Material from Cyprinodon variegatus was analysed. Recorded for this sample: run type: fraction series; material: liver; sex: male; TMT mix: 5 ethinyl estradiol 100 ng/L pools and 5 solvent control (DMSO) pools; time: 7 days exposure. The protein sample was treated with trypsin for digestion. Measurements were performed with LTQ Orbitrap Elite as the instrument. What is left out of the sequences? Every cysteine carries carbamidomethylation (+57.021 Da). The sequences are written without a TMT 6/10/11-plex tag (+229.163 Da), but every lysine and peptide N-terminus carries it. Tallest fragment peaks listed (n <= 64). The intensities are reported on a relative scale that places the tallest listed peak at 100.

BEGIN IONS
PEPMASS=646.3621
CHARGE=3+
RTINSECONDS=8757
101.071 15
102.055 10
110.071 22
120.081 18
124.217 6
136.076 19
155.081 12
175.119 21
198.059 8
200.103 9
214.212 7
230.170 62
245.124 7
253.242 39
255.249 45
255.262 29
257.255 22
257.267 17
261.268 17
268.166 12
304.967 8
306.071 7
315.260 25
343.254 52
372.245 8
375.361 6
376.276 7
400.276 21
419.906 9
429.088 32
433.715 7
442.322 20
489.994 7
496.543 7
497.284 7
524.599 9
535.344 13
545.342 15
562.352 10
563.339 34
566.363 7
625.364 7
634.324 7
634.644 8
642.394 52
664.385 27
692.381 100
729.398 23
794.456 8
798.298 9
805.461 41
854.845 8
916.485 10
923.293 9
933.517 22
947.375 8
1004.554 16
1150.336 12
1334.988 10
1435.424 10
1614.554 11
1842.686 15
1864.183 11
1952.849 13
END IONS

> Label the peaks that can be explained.
175.119 (y1), 545.342 (y5), 642.394 (y6), 400.276 (b2), 563.339 (b3), 692.381 (b4), 805.461 (b5), 933.517 (b6), 1004.554 (b7), 245.124 (y2-NH3), 625.364 (y6-NH3), 535.344 (a3), 664.385 (a4), 268.166 (internal PGL), 101.071 (immonium Q), 102.055 (immonium E), 136.076 (immonium Y), 230.170 (cleaved tag)

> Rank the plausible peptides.
GLYELQAQYPGLLSR
Est. probability: 95%

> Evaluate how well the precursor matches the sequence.
Calculated m/z 646.3613 implies an error of +1.2 ppm.

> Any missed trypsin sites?
No missed sites.

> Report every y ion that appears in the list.
y1, y5 and y6.